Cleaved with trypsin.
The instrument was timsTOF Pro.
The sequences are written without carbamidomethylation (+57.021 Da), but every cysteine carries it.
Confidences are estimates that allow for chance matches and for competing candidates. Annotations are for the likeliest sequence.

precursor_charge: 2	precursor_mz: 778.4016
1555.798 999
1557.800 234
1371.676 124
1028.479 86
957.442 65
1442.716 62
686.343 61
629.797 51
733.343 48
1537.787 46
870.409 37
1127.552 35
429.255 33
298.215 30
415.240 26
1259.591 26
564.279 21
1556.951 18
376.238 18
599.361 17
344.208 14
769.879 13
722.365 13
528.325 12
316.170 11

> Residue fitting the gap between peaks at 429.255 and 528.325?
Spacing 99.070 -> valine (V), residue mass 99.068.

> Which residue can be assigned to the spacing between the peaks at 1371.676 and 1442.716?
The spacing comes out at 71.040. That corresponds to alanine (A), residue mass 71.037.

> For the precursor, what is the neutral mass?
Result 1554.789 Da; calc: (m/z − 1.00728) × 2.

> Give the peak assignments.
733.34  y6+
870.41  y7+ +H
957.44  y8+ +S
1028.48  y9+ +A
1127.55  y10+ +V
564.28  y10++
629.80  y11++ +M
1371.68  y12+ +I
686.34  y12++
1442.72  y13+ +A
298.22  b3+ +IAI
429.26  b4+ +M
528.33  b5+ +V
599.36  b6+ +A
1555.80  precursor+
316.17  int(AIM)
415.24  int(AIMV)

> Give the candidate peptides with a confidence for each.
IAIMVASHNEDTVR 0.99